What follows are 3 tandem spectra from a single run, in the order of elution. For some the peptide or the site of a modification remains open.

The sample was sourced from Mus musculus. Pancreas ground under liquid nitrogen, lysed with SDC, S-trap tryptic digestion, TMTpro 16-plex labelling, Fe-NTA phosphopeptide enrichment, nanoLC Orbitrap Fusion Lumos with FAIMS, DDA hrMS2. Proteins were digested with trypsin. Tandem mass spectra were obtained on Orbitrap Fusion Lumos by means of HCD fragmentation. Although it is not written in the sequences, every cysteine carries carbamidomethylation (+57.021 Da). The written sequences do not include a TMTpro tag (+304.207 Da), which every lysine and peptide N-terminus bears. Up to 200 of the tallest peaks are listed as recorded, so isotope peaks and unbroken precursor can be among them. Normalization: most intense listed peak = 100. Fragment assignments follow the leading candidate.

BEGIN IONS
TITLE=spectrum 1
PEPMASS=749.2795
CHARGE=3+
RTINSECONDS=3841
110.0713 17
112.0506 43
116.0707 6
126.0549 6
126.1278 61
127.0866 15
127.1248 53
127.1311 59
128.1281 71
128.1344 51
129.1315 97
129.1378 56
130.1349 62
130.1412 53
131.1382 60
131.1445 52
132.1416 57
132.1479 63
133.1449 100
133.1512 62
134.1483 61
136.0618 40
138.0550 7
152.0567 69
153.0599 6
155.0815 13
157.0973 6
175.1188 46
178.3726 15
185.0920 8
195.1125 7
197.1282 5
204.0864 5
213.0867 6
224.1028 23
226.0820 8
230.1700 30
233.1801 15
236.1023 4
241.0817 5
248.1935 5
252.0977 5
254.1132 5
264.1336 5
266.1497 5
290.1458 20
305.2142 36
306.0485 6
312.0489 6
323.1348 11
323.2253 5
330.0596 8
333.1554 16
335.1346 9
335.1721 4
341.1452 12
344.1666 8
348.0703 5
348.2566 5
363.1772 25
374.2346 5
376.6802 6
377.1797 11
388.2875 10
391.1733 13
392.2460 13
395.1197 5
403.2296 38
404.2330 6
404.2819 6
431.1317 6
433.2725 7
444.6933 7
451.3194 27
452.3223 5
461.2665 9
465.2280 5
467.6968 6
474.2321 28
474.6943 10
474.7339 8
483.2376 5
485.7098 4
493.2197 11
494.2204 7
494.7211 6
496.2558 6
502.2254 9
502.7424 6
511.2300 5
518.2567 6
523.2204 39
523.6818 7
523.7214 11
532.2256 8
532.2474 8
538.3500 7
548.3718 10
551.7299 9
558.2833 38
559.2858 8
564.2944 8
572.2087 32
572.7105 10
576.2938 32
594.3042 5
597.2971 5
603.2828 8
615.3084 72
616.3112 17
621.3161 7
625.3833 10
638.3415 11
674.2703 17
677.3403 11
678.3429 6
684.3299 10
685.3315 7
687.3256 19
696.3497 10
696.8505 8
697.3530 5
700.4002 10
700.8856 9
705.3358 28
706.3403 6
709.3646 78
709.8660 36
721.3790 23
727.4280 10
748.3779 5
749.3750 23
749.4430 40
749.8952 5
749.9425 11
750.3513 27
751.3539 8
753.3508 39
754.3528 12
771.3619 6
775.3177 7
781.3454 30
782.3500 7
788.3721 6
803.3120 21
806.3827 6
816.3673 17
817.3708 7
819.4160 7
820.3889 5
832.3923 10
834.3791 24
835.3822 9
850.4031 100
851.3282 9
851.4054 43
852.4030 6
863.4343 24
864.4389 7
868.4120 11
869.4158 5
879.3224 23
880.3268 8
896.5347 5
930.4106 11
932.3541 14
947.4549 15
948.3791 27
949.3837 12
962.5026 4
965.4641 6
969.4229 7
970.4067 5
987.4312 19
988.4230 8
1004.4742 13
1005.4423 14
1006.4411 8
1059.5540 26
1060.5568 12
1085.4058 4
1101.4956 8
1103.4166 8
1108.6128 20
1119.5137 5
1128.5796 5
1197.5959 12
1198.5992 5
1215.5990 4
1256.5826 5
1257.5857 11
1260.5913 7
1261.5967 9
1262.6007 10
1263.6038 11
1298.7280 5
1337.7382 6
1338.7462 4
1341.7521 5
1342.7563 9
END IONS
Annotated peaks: 175.1188 [y1] | 290.1458 [y2] | 403.2296 [y3] | 518.2567 [y4] | 615.3084 [y5] | 523.6818 [y8²⁺] | 572.2087 [y9²⁺] | 392.2460 [b1] | 674.2703 [b3] | 803.3120 [b4] | 932.3541 [b5] | 1103.4166 [b7] | 597.2971 [y5-H2O] | 684.3299 [y6-H3PO4] | 851.3282 [y7-H3PO4] | 948.3791 [y8-H3PO4] | 474.6943 [y8-H3PO4²⁺] | 523.2204 [y9-H3PO4²⁺] | 551.7299 [y10-H3PO4²⁺] | 461.2665 [b2-H3PO4] | 576.2938 [b3-H3PO4] | 705.3358 [b4-H3PO4] | 834.3791 [b5-H3PO4] | 1005.4423 [b7-H3PO4] | 1085.4058 [b7-H2O] | 775.3177 [a4] | 305.2142 [intact tag] | 126.1278 [tag reporter] | 127.1248 [tag reporter] | 127.1311 [tag reporter] | 128.1281 [tag reporter] | 128.1344 [tag reporter] | 129.1315 [tag reporter] | 129.1378 [tag reporter] | 130.1349 [tag reporter] | 130.1412 [tag reporter] | 131.1382 [tag reporter] | 131.1445 [tag reporter] | 132.1416 [tag reporter] | 132.1479 [tag reporter] | 133.1449 [tag reporter] | 133.1512 [tag reporter] | 134.1483 [tag reporter] | 404.2330 [y3 M+1] | 523.7214 [y9-H3PO4²⁺ M+1] | 572.7105 [y9²⁺ M+1] | 616.3112 [y5 M+1] | 685.3315 [y6-H3PO4 M+1] | 706.3403 [b4-H3PO4 M+1] | 835.3822 [b5-H3PO4 M+1] | 949.3837 [y8-H3PO4 M+1] | 1006.4411 [b7-H3PO4 M+1]
Interpretation: SS[Phospho]DEENGPPS[Phospho]S[Phospho]PDLDR, probability 0.98

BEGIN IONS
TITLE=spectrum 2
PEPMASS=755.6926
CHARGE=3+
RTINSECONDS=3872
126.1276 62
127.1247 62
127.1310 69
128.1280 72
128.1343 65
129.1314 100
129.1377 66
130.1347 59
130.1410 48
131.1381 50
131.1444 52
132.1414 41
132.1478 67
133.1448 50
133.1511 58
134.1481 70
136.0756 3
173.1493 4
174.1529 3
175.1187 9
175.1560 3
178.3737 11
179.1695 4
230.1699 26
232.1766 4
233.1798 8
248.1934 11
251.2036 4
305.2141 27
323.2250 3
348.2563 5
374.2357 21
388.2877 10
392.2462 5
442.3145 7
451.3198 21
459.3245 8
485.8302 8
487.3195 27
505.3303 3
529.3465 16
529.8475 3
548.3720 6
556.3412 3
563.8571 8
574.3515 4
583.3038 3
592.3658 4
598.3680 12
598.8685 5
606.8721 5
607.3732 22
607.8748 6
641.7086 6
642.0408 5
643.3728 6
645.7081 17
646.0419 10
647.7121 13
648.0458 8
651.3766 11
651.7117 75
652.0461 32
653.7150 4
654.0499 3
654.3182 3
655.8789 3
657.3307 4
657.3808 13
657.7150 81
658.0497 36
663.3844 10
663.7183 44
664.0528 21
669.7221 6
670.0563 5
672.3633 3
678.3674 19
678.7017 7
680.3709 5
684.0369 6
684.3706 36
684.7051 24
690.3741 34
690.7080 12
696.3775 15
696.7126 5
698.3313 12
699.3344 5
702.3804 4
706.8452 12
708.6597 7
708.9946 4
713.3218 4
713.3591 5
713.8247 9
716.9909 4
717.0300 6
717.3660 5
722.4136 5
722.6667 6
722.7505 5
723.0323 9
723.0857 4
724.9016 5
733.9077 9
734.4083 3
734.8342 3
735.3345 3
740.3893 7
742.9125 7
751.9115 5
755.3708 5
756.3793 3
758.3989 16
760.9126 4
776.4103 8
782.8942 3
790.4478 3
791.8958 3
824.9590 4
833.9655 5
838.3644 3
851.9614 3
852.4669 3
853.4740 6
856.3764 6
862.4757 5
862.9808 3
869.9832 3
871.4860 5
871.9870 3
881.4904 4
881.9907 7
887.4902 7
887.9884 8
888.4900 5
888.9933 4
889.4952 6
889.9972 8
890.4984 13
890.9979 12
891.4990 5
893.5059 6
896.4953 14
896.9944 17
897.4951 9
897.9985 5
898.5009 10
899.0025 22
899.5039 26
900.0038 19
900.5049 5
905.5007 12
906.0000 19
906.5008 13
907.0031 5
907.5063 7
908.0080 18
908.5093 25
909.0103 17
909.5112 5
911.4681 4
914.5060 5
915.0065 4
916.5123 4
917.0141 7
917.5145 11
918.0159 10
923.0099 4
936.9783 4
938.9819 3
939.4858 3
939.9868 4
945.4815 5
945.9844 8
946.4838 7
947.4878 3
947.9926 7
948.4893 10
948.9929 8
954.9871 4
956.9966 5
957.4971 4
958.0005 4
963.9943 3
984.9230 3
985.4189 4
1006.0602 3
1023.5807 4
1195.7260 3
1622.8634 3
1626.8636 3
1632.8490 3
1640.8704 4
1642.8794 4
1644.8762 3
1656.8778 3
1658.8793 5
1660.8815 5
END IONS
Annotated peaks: 451.3198 [y1] | 442.3145 [y2²⁺] | 485.8302 [y3²⁺] | 529.3465 [y4²⁺] | 392.2462 [b1] | 505.3303 [b2] | 563.8571 [y5-H3PO4²⁺] | 607.3732 [y6-H3PO4²⁺] | 487.3195 [b2-H2O] | 574.3515 [b3-H3PO4] | 654.3182 [b3-H2O] | 856.3764 [b5-H3PO4] | 723.0323 [p-H3PO4³⁺] | 305.2141 [intact tag] | 126.1276 [tag reporter] | 127.1247 [tag reporter] | 127.1310 [tag reporter] | 128.1280 [tag reporter] | 128.1343 [tag reporter] | 129.1314 [tag reporter] | 129.1377 [tag reporter] | 130.1347 [tag reporter] | 130.1410 [tag reporter] | 131.1381 [tag reporter] | 131.1444 [tag reporter] | 132.1414 [tag reporter] | 132.1478 [tag reporter] | 133.1448 [tag reporter] | 133.1511 [tag reporter] | 134.1481 [tag reporter] | 529.8475 [y4²⁺ M+1] | 607.8748 [y6-H3PO4²⁺ M+1]
Interpretation: SIS[Phospho]S[Phospho]DSS[Phospho]SSKK, probability 0.30; or SISS[Phospho]DS[Phospho]S[Phospho]SSKK, probability 0.25; or SIS[Phospho]SDS[Phospho]S[Phospho]SSKK, probability 0.15; or S[Phospho]ISS[Phospho]DSS[Phospho]SSKK, probability 0.05; or something else, probability 0.25
Same sequence; the site is what is uncertain.

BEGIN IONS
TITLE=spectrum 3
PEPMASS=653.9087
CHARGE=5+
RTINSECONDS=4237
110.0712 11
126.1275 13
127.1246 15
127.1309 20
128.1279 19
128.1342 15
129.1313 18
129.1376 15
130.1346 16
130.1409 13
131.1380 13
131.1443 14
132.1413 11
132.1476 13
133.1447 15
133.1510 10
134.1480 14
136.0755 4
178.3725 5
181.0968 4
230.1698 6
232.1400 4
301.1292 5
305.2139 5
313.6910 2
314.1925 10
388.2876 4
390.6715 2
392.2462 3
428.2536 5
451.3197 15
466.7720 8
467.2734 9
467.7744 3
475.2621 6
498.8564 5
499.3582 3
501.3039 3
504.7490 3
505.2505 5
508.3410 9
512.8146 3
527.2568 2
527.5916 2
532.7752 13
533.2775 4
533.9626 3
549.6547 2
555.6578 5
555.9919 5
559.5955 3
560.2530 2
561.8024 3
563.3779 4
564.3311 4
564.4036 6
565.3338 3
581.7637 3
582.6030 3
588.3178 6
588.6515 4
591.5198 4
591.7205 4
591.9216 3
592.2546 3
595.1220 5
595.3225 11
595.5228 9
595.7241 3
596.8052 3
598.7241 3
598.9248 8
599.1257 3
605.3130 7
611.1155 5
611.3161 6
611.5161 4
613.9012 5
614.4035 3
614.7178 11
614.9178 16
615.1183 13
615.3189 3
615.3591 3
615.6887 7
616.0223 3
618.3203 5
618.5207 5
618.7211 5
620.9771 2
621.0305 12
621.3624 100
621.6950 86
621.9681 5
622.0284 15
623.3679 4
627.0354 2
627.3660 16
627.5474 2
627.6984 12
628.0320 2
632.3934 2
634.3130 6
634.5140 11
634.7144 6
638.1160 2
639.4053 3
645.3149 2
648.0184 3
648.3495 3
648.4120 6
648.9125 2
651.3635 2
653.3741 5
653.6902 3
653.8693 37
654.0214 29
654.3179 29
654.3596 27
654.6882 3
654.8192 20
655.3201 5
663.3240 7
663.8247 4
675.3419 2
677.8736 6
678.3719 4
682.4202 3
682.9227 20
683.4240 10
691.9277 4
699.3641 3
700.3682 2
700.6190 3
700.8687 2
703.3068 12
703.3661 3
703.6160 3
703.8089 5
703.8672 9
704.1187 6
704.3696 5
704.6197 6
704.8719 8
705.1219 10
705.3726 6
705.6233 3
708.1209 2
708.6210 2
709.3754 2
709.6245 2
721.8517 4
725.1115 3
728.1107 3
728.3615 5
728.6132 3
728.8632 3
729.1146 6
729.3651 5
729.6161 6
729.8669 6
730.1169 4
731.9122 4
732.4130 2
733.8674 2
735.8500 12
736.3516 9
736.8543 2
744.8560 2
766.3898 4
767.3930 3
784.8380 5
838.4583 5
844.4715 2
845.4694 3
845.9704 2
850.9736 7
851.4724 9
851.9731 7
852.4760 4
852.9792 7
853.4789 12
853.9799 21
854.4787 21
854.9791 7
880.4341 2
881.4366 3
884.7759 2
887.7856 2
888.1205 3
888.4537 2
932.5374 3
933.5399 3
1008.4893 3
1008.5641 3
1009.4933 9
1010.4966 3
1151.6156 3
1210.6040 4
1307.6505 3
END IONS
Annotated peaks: 451.3197 [y1] | 564.4036 [y2] | 498.8564 [y3²⁺] | 563.3779 [y4²⁺] | 613.9012 [y5²⁺] | 620.9771 [y9³⁺] | 581.7637 [b6²⁺] | 703.3068 [b8²⁺] | 784.8380 [b9²⁺] | 648.4120 [y6-H3PO4²⁺] | 731.9122 [y7-H3PO4²⁺] | 475.2621 [b5-H3PO4²⁺] | 532.7752 [b6-H3PO4²⁺] | 596.8052 [b7-H3PO4²⁺] | 735.8500 [b9-H3PO4²⁺] | 634.3130 [p-H3PO4⁵⁺] | 110.0712 [H immonium] | 136.0755 [Y immonium] | 305.2139 [intact tag] | 126.1275 [tag reporter] | 127.1246 [tag reporter] | 127.1309 [tag reporter] | 128.1279 [tag reporter] | 128.1342 [tag reporter] | 129.1313 [tag reporter] | 129.1376 [tag reporter] | 130.1346 [tag reporter] | 130.1409 [tag reporter] | 131.1380 [tag reporter] | 131.1443 [tag reporter] | 132.1413 [tag reporter] | 132.1476 [tag reporter] | 133.1447 [tag reporter] | 133.1510 [tag reporter] | 134.1480 [tag reporter] | 499.3582 [y3²⁺ M+1] | 533.2775 [b6-H3PO4²⁺ M+1] | 614.4035 [y5²⁺ M+1] | 634.5140 [p-H3PO4⁵⁺ M+1] | 634.7144 [p-H3PO4⁵⁺ M+2] | 648.9125 [y6-H3PO4²⁺ M+1] | 703.8089 [b8²⁺ M+1] | 732.4130 [y7-H3PO4²⁺ M+1] | 736.3516 [b9-H3PO4²⁺ M+1] | 736.8543 [b9-H3PO4²⁺ M+2]
Interpretation: RQQYS[Phospho]DQDYHS[Phospho]S[Phospho]TEKLK, probability 0.85; or RQQYS[Phospho]DQDYHS[Phospho]ST[Phospho]EKLK, probability 0.10
Same sequence; the site is what is uncertain.